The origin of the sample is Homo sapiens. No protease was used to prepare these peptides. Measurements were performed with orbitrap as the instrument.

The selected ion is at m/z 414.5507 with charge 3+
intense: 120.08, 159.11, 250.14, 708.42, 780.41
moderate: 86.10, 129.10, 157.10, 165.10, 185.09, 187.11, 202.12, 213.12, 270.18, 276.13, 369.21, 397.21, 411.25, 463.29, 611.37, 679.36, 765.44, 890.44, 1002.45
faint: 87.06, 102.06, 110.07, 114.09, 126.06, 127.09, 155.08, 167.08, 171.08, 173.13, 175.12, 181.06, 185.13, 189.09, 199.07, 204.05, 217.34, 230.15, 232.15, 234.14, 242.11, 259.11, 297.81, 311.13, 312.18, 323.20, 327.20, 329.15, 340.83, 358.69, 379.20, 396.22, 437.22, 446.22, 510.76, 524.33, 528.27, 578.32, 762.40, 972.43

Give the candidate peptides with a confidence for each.
1. SVFQTTDTKSK 0.99

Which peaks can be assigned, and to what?
* 120.08 = F immonium
* 129.10 = y1-H2O
* 159.11 = a2
* 187.11 = b2
* 232.15 = y4 2+
* 234.14 = y2
* 446.22 = y8-NH3 2+
* 463.29 = y4
* 528.27 = y9 2+
* 578.32 = y5
* 679.36 = y6
* 762.40 = y7-H2O
* 780.41 = y7

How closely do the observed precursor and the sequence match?
The expected m/z is 414.5506, making the error +0.3 ppm.

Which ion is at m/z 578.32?
m/z 578.32 is due to y5, that is, the last 5 residues (DTKSK), charge 1+.

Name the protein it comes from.
Short coiled-coil protein (SCOC, Q9UIL1), residues 147 to 157.

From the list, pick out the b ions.
b2.